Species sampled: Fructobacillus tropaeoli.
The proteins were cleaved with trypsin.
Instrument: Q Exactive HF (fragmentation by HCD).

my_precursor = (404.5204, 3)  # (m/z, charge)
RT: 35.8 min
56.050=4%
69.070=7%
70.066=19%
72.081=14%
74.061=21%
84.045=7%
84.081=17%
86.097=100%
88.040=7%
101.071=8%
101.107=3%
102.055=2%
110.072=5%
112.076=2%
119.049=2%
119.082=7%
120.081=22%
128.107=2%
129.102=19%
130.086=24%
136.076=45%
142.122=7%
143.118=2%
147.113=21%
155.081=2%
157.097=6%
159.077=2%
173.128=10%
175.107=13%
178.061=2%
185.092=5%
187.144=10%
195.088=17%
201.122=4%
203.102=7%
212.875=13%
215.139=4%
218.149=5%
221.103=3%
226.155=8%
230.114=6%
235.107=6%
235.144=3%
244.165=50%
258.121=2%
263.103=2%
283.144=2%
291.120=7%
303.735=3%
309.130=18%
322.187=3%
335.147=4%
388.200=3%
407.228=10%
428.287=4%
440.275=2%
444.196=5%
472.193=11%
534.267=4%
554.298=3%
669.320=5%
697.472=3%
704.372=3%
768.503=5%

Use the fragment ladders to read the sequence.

The precursor at m/z 404.5204, charge 3+, has a neutral mass of 1210.539 Da.

Beginning at water plus a proton (19.018), read the y ions from the C-terminus:
y1 147.113: +128.095 = K
y2 244.165: +97.052 = P
y3 407.228: +163.063 = Y
y4 554.298: +147.070 = F
y5 669.320: +115.022 = D
The whole peptide (MH+) lies 542.23 above the last y ion, matching a gap that this step does not resolve

b series read N-terminus first; origin at a proton (1.007):
b2 195.088: +194.081 = a gap that could be G + H
b3 309.130: +114.042 = N
b4 472.193: +163.063 = Y

Between the cleavages of b 472.193 and y 669.320, by the precursor mass: 71.04 = A

From these steps alone: {194.081}NYADFYPK.

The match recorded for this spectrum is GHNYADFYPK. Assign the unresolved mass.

The gap of 194.081 is GH, calculated 194.080.
Its calculated mass is 1210.541 Da, and the precursor gives 1210.539.

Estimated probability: 0.99
Matched peaks:
- 70.066: P immonium
- 74.061: y1(2+)
- 84.081: K-17 immonium
- 88.040: D immonium
- 101.107: K immonium
- 110.072: H immonium
- 120.081: F immonium
- 129.102: y1-18
- 130.086: y1-17
- 136.076: Y immonium
- 147.113: y1
- 195.088: b2
- 226.155: y2-18
- 235.107: int YA
- 244.165: y2
- 263.103: int DF
- 291.120: b3-18
- 309.130: b3
- 407.228: y3
- 444.196: a4
- 472.193: b4
- 554.298: y4
- 669.320: y5